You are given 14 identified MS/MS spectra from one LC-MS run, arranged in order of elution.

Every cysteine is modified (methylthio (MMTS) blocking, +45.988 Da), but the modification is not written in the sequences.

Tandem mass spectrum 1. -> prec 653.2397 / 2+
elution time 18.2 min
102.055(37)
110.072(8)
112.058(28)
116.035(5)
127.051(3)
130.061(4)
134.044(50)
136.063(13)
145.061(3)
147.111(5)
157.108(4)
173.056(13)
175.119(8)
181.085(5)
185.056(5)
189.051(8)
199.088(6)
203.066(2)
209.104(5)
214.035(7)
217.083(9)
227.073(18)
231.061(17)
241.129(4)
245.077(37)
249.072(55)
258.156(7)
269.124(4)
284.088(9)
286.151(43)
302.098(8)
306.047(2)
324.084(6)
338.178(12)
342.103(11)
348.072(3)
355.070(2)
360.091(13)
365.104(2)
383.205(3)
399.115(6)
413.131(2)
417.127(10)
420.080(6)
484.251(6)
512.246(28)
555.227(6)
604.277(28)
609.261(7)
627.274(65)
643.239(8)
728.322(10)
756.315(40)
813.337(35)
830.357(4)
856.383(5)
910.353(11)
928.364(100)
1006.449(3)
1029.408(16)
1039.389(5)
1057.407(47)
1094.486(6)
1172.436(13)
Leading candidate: REPEDEGDEDD
Match confidence: 99%
Modified residues: none
Calculated monoisotopic mass: 1304.4640 Da
Fragment assignments: 928.364 = b8 | 627.274 = b5 | 249.072 = y2 | 134.044 = y1 | 1057.407 = b9 | 286.151 = b2 | 756.315 = b6 | 102.055 = imm(E) | 245.077 = ED internal | 813.337 = b7 | 512.246 = b4 | 231.061 = y2-H2O | 1029.408 = a9 | 1172.436 = b10 | 173.056 = GD internal | 910.353 = b8-H2O | 728.322 = a6 | 417.127 = DEGD internal | 284.088 = DEG-H2O internal | 217.083 = ED-CO internal | 302.098 = DEG internal | 609.261 = b5-H2O | 258.156 = a2 | 484.251 = a4 | 1039.389 = b9-H2O | 116.035 = y1-H2O | 269.124 = b2-NH3 | 383.205 = b3 | 145.061 = GD-CO internal

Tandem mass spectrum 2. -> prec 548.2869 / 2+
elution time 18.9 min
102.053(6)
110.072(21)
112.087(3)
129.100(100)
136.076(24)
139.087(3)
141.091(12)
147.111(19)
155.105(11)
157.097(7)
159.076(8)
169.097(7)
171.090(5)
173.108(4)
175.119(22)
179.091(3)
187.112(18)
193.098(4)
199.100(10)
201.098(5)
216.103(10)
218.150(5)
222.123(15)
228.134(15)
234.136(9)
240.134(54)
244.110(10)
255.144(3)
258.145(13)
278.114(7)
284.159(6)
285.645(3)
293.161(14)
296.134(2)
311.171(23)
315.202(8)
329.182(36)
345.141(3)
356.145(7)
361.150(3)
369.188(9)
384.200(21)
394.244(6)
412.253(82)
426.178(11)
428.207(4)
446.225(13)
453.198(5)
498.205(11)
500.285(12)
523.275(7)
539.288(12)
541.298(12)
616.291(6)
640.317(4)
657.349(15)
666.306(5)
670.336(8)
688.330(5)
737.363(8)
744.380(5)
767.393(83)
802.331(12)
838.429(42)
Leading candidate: EKAPEEPPAK
Match confidence: 99%
Modified residues: none
Calculated monoisotopic mass: 1094.5608 Da
Fragment assignments: 767.393 = y7 | 412.253 = y4 | 240.134 = b2-H2O | 838.429 = y8 | 329.182 = b3 | 311.171 = b3-H2O | 384.200 = y7(2+) | 147.111 = y1 | 258.145 = b2 | 541.298 = y5 | 539.288 = precursor-H2O(2+) | 670.336 = y6 | 315.202 = y3 | 356.145 = PEE internal | 169.097 = AP internal | 394.244 = y4-H2O | 102.053 = a1 | 453.198 = PEEP internal | 218.150 = y2 | 666.306 = b6-H2O

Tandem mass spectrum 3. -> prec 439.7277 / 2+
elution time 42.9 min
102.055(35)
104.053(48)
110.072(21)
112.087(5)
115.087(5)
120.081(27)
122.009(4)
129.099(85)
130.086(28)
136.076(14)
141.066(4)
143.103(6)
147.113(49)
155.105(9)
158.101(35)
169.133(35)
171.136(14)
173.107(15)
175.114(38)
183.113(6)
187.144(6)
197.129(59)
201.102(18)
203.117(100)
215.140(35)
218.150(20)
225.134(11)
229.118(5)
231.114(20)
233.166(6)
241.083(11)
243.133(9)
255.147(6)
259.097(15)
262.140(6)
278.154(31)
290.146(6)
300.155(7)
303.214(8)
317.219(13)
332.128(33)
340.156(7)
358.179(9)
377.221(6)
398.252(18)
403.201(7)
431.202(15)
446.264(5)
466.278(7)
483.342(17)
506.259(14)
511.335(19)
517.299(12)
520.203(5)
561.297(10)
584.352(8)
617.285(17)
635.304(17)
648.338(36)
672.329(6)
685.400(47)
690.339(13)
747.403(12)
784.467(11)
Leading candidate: MVMAEVAK
Match confidence: 99%
Modified residues: none
Calculated monoisotopic mass: 877.4401 Da
Fragment assignments: 147.113 = y1 | 104.053 = imm(M) | 648.338 = y6 | 102.055 = imm(E) | 130.086 = y1-NH3 | 231.114 = b2 | 218.150 = y2 | 317.219 = y3 | 517.299 = y5 | 747.403 = y7 | 446.264 = y4

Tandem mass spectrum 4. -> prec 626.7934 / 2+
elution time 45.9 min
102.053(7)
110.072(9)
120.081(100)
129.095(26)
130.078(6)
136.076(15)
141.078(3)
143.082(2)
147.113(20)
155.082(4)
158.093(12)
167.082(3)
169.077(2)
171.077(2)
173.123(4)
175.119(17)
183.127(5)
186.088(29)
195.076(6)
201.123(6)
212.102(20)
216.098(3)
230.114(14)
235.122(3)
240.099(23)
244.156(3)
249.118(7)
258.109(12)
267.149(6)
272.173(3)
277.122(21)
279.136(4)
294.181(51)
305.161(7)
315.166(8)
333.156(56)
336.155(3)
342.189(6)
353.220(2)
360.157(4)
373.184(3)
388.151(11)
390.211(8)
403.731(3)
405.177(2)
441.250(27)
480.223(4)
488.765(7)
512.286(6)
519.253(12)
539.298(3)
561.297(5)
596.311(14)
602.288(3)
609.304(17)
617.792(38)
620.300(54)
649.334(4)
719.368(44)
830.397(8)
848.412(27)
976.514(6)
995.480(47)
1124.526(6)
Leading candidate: QEFEVTENTR
Match confidence: 99%
Modified residues: none
Calculated monoisotopic mass: 1251.5731 Da
Fragment assignments: 120.081 = imm(F) | 620.300 = y5 | 995.480 = y8 | 719.368 = y6 | 617.792 = precursor-H2O(2+) | 848.412 = y7 | 240.099 = b2-H2O | 175.119 = y1 | 230.114 = a2 | 158.093 = y1-NH3 | 519.253 = y4 | 258.109 = b2 | 388.151 = b3-NH3 | 390.211 = y3 | 830.397 = y7-H2O | 201.123 = VT internal | 1124.526 = y9 | 602.288 = y5-H2O | 373.184 = y3-NH3 | 216.098 = NT internal | 405.177 = b3

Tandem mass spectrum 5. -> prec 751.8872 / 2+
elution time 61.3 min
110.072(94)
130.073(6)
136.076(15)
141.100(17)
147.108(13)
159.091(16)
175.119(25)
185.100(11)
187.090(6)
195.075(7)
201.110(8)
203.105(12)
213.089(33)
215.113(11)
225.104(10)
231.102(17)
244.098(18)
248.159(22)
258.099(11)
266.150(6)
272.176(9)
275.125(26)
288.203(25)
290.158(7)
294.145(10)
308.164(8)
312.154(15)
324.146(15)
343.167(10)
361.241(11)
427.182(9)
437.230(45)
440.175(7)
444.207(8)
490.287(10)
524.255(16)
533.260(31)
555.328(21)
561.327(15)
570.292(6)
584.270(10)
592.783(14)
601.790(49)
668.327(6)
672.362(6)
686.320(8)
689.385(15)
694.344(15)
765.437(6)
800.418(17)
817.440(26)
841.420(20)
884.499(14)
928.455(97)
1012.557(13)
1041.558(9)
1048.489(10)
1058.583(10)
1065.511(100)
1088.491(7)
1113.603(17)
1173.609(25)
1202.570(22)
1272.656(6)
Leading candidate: ETVDQLQQAEITK
Match confidence: 99%
Modified residues: none
Calculated monoisotopic mass: 1501.7624 Da
Fragment assignments: 213.089 = b2-H2O | 817.440 = y7 | 1173.609 = y10 | 248.159 = y2 | 800.418 = y7-NH3 | 231.102 = b2 | 312.154 = b3-H2O | 689.385 = y6 | 561.327 = y5 | 203.105 = a2 | 361.241 = y3 | 1058.583 = y9 | 490.287 = y4 | 427.182 = b4-H2O | 1041.558 = y9-NH3 | 444.207 = TVDQ internal | 1272.656 = y11 | 668.327 = b6-H2O | 672.362 = y6-NH3
Further peaks fit a co-eluting peptide: IWHHSFYNELR, 2+, precursor 751.37. Ions: 175.119 = y1 | 288.203 = y2 | 437.230 = b3 | 841.420 = y6 | 928.455 = y7 | 1065.511 = y8 | 1202.570 = y9

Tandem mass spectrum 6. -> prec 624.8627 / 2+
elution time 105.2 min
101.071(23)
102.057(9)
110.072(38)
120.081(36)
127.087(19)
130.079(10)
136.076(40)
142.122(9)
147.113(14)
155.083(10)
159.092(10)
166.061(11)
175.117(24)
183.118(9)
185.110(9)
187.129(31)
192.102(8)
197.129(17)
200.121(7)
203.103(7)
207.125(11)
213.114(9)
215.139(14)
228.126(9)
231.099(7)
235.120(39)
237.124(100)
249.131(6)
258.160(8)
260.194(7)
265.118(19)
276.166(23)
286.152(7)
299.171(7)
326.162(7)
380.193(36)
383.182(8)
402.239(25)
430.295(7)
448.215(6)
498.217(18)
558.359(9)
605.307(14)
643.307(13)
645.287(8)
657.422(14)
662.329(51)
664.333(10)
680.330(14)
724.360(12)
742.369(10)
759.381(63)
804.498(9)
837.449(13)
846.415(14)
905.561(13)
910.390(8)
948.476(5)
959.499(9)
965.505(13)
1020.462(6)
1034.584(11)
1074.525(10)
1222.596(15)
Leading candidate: LTETFVQAVIK
Match confidence: 90%
Modified residues: none
Calculated monoisotopic mass: 1247.7125 Da
Fragment assignments: 120.081 = imm(F) | 101.071 = imm(Q) | 197.129 = b2-H2O | 657.422 = y6 | 215.139 = b2 | 147.113 = y1 | 905.561 = y8 | 1034.584 = y9 | 804.498 = y7 | 558.359 = y5 | 260.194 = y2 | 430.295 = y4
Further peaks fit a co-eluting peptide: VWQLYIGDTR, 2+, precursor 625.83. Ions: 175.117 = y1 | 276.166 = y2 | 286.152 = b2 | 448.215 = y4 | 724.360 = y6 | 837.449 = y7 | 965.505 = y8

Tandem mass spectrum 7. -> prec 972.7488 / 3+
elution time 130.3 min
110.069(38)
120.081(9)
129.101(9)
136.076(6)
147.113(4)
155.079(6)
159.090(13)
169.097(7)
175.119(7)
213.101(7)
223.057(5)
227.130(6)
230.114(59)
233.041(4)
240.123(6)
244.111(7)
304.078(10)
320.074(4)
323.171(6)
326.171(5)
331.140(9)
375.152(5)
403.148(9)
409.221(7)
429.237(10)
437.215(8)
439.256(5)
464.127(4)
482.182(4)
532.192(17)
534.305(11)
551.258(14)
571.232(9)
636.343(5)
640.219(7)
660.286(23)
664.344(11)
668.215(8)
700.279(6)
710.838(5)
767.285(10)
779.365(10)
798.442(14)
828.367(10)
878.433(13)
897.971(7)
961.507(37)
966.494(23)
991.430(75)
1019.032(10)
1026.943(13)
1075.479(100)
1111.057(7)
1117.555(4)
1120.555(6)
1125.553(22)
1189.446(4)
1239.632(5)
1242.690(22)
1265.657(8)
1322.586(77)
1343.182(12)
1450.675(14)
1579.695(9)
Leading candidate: CTSSGWVPAPGCVEKPCDYPAVENIR
Match confidence: 90%
Modified residues: only the fixed ones
Calculated monoisotopic mass: 2915.2243 Da
Fragment assignments: 1075.479 = y19(2+) | 1322.586 = y11 | 991.430 = y17(2+) | 961.507 = y8 | 660.286 = PGCVEK internal | 532.192 = PGCVE internal | 798.442 = y7 | 1450.675 = y12 | 159.090 = imm(W) | 1026.943 = y18(2+) | 304.078 = PGC internal | 767.285 = b7 | 403.148 = PGCV internal | 1579.695 = y13 | 331.140 = SGW internal | 571.232 = PAPGCV internal | 668.215 = b6 | 175.119 = y1 | 169.097 = PA internal | 640.219 = a6 | 323.171 = PAPG internal | 155.079 = PG internal | 136.076 = imm(Y) | 375.152 = KPC internal | 223.057 = a2 | 233.041 = b2-H2O | 320.074 = b3-H2O | 464.127 = b5-H2O

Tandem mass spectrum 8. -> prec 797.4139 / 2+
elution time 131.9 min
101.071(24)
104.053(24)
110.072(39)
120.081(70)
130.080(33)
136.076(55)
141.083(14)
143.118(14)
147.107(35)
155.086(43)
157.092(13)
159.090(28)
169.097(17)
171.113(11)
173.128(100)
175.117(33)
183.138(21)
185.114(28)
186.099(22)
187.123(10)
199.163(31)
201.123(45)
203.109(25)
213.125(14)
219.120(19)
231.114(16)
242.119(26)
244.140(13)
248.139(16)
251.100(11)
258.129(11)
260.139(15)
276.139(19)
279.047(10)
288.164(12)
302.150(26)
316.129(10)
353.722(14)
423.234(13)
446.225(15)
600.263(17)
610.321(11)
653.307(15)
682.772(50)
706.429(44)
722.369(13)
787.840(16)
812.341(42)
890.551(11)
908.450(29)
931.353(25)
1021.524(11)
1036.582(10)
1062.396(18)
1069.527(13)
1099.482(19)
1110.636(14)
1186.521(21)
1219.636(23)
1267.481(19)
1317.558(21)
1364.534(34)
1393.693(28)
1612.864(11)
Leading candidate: TVSSPTIWDLEFAK
Match confidence: 90%
Modified residues: none
Calculated monoisotopic mass: 1592.8086 Da
Fragment assignments: 173.128 = a2 | 120.081 = imm(F) | 201.123 = b2 | 908.450 = y7 | 159.090 = imm(W) | 1393.693 = y12 | 1219.636 = y10 | 722.369 = y6 | 610.321 = y10(2+)

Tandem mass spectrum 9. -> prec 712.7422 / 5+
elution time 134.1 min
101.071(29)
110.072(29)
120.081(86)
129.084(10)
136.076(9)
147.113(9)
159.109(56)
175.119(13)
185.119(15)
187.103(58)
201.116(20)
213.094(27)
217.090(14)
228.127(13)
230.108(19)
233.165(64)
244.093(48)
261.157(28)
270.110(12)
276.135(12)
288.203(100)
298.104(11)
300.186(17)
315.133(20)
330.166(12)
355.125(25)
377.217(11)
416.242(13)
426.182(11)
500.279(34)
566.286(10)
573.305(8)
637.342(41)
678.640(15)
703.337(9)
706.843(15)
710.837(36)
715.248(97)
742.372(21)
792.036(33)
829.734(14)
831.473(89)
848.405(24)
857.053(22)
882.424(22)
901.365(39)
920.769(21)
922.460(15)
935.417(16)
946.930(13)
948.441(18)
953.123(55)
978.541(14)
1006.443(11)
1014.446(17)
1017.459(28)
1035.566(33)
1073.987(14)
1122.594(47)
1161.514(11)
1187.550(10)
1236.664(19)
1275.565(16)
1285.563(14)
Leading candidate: LFQDAGAPDGTLNIIHGQHEAVNFICDHPDIR
Match confidence: 99%
Modified residues: only the fixed ones
Calculated monoisotopic mass: 3558.6773 Da
Fragment assignments: 288.203 = y2 | 120.081 = imm(F) | 233.165 = a2 | 953.123 = y25(3+) | 244.093 = QD internal | 637.342 = y5 | 901.365 = y7 | 500.279 = y4 | 792.036 = y20(3+) | 110.072 = imm(H) | 101.071 = imm(Q) | 1017.459 = y17(2+) | 261.157 = b2 | 882.424 = y23(3+) | 920.769 = y24(3+) | 1014.446 = y8 | 1275.565 = y10 | 678.640 = y17(3+) | 1073.987 = y18(2+) | 829.734 = y21(3+) | 175.119 = y1 | 276.135 = FQ internal | 1161.514 = y9 | 1187.550 = y20(2+) | 703.337 = b7

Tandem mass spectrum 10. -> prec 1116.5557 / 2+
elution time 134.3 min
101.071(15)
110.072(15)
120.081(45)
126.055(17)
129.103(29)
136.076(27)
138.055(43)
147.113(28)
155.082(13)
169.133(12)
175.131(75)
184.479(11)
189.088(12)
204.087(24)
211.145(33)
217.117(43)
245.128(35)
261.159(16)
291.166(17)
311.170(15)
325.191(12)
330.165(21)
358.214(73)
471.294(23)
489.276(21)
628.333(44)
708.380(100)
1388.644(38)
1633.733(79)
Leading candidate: IPFLQSGTSYADLMPHDLAR
Match confidence: 90%
Modified residues: none
Calculated monoisotopic mass: 2231.1045 Da
Fragment assignments: 708.380 = y6 | 1633.733 = y15 | 358.214 = b3 | 120.081 = imm(F) | 1388.644 = y12 | 245.128 = PF internal | 211.145 = b2 | 136.076 = imm(Y) | 471.294 = b4 | 261.159 = FL internal | 110.072 = imm(H) | 101.071 = imm(Q) | 189.088 = TS internal

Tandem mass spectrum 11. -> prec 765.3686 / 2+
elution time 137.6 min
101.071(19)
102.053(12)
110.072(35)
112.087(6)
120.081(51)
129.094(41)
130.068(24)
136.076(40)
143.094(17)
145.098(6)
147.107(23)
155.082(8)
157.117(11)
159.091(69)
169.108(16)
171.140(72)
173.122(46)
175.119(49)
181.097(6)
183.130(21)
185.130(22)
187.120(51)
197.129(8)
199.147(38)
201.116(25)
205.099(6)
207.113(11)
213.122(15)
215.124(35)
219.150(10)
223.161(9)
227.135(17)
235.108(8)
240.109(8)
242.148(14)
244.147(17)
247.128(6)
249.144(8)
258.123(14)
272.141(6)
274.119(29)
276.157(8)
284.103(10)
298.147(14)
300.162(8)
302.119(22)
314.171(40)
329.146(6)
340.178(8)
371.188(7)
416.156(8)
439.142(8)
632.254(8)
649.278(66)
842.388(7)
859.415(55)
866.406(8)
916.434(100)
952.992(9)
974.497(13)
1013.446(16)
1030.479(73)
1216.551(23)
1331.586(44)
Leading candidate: VVDWNGPLPLCDR
Match confidence: 99%
Modified residues: only the fixed ones
Calculated monoisotopic mass: 1528.7167 Da
Fragment assignments: 916.434 = y8 | 1030.479 = y9 | 159.091 = imm(W) | 649.278 = y5 | 859.415 = y7 | 175.119 = y1 | 1331.586 = y11 | 314.171 = b3 | 199.147 = b2 | 1216.551 = y10 | 1013.446 = y9-NH3 | 439.142 = y3 | 632.254 = y5-NH3 | 155.082 = GP internal | 416.156 = DWN internal | 842.388 = y7-NH3 | 112.087 = imm(R-NH3)

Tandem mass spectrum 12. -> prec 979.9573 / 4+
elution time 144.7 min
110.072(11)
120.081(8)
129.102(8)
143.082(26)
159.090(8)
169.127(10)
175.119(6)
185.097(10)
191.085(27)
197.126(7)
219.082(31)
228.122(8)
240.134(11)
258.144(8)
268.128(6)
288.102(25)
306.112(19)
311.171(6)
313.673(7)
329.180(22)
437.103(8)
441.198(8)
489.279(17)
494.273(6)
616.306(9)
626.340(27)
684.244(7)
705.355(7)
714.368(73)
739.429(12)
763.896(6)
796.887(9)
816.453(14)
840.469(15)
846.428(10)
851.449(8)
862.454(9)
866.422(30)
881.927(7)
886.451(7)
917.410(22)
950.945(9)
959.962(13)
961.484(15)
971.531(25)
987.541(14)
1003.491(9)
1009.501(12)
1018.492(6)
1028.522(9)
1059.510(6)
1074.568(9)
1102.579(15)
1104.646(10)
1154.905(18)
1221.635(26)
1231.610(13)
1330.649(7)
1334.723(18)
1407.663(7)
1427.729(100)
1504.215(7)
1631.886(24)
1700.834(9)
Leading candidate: SMSCPSTGLNEEDLTHIGQVASSVPVEDFTIHGGLSR
Match confidence: 99%
Modified residues: only the fixed ones
Calculated monoisotopic mass: 3915.8077 Da
Fragment assignments: 1427.729 = y13 | 714.368 = y13(2+) | 219.082 = b2 | 191.085 = a2 | 626.340 = y6 | 288.102 = b3-H2O | 306.112 = b3 | 1154.905 = y33(3+) | 489.279 = y5 | 840.469 = y8 | 1102.579 = y10 | 987.541 = y9 | 1231.610 = y11 | 739.429 = y7 | 110.072 = imm(H) | 1028.522 = y20(2+) | 1700.834 = y16 | 616.306 = y11(2+) | 441.198 = PVED internal | 437.103 = b4-H2O | 120.081 = imm(F) | 313.673 = y6(2+) | 705.355 = y13-H2O(2+) | 1504.215 = y28(2+) | 886.451 = y17(2+) | 763.896 = y14(2+) | 494.273 = y9(2+) | 175.119 = y1
Further peaks fit a co-eluting peptide: EKAPSIIFIDELDAIGTK, 2+, precursor 980.54. Ions: 258.144 = b2 | 329.180 = b3 | 961.484 = y9 | 1074.568 = y10 | 1221.635 = y11 | 1334.723 = y12 | 1631.886 = y15

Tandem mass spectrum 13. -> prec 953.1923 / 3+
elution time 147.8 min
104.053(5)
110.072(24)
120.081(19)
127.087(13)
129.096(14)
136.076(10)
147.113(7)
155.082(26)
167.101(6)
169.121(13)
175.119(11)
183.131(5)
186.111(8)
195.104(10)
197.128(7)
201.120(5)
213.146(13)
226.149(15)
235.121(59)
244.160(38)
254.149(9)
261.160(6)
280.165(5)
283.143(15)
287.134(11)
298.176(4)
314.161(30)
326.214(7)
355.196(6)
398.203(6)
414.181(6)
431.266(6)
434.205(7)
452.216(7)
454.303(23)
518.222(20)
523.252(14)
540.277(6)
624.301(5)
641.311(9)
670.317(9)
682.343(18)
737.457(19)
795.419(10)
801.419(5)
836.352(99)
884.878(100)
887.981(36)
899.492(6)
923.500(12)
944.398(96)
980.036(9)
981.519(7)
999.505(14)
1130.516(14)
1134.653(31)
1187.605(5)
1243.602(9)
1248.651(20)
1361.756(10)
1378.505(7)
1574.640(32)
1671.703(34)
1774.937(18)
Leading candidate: GPVTNAFIVLAPANMLNPDGKPSVPLPK
Match confidence: 90%
Modified residues: none
Calculated monoisotopic mass: 2856.5572 Da
Fragment assignments: 887.981 = y17(2+) | 1134.653 = y11 | 155.082 = b2 | 454.303 = y4 | 737.457 = y7 | 120.081 = imm(F) | 1774.937 = y17 | 523.252 = b6-NH3 | 127.087 = a2 | 923.500 = y18(2+) | 287.134 = TNA internal | 795.419 = y15-NH3(2+) | 1361.756 = y13 | 641.311 = PANMLN internal | 670.317 = b7-NH3 | 254.149 = b3 | 980.036 = y19(2+) | 434.205 = TNAF internal | 147.113 = y1 | 452.216 = b5-NH3 | 431.266 = AFIV internal | 414.181 = PANM internal | 355.196 = b4 | 398.203 = PDGK internal | 899.492 = b9 | 540.277 = b6 | 280.165 = PVT-H2O internal | 104.053 = imm(M) | 298.176 = PVT internal

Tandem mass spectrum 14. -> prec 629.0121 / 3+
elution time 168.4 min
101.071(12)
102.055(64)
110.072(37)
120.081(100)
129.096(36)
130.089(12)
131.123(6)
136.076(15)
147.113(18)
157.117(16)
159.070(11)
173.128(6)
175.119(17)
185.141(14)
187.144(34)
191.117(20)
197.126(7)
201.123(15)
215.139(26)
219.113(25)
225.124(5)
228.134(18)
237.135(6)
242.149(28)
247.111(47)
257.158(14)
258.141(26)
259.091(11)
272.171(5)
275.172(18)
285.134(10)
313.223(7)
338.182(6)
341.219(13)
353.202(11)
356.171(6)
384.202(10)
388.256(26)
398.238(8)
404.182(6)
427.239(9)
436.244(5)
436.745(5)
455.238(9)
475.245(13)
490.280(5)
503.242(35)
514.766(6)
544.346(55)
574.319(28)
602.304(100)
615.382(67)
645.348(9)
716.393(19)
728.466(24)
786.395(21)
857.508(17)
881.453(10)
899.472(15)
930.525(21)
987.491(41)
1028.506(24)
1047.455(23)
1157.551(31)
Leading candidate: FAFHVPSLEELAGVLQK
Match confidence: 99%
Modified residues: none
Calculated monoisotopic mass: 1884.0145 Da
Fragment assignments: 120.081 = imm(F) | 602.304 = b5 | 615.382 = y6 | 102.055 = imm(E) | 544.346 = y5 | 110.072 = imm(H) | 503.242 = b4 | 1157.551 = b10 | 242.149 = LQ internal | 388.256 = y3 | 258.141 = y2-NH3 | 219.113 = b2 | 728.466 = y7 | 786.395 = b7 | 191.117 = a2 | 228.134 = AGV internal | 147.113 = y1 | 275.172 = y2 | 857.508 = y8 | 899.472 = b8 | 201.123 = SL internal | 475.245 = a4 | 341.219 = VLQ internal | 101.071 = imm(Q) | 259.091 = EE internal | 285.134 = FH internal | 384.202 = FHV internal | 455.238 = AFHV internal | 398.238 = GVLQ internal | 356.171 = AFH internal | 173.128 = SL-CO internal | 514.766 = b9(2+) | 338.182 = a3 | 237.135 = HV internal

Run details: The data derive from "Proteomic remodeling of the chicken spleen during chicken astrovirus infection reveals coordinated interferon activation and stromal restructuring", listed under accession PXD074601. The material is from Gallus gallus. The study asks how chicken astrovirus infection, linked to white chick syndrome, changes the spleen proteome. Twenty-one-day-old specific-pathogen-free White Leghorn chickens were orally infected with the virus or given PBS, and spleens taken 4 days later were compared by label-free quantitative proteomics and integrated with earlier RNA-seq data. The sample: strain: specific-pathogen-free White Leghorn; material: spleen; time: 4 days post-infection. Digestion was done with trypsin. Which instrument? Q Exactive.